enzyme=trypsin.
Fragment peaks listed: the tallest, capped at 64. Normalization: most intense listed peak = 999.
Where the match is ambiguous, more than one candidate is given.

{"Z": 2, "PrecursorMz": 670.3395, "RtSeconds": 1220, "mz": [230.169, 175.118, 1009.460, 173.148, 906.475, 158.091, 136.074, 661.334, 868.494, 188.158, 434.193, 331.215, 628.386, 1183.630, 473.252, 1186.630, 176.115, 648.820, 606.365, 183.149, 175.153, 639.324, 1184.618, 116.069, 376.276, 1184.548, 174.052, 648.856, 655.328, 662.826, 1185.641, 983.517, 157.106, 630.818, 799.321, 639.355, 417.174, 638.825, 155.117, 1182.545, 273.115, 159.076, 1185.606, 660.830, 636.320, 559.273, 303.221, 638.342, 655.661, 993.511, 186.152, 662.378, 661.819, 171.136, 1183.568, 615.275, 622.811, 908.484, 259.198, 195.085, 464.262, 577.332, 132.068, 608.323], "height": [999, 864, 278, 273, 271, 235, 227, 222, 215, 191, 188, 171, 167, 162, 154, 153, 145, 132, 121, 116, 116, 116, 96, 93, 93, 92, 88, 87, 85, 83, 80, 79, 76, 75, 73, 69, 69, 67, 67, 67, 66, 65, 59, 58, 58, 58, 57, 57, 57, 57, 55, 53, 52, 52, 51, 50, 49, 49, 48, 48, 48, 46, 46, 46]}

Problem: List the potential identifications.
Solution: (tmt)-TPISYDSGDR, 98%

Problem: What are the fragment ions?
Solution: 175.118 y1 | 434.193 y4 | 799.321 y7 | 1009.460 y9 | 331.215 b1 | 628.386 b4 | 906.475 b6 | 993.511 b7 | 158.091 y1-NH3 | 273.115 y2-NH3 | 417.174 y4-NH3 | 303.221 a1 | 661.334 precursor-H2O²⁺ | 661.819 precursor-NH3²⁺ | 136.074 Y immonium | 230.169 whole tag

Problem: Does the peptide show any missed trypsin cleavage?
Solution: The peptide contains none.

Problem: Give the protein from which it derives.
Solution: protein disulfide-isomerase (HaLaN_25898, A0A699ZX91, Haematococcus lacustris), residues 397 to 406.

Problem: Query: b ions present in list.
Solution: b1, b4, b6 and b7.

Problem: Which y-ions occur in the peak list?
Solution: y1, y4, y7 and y9.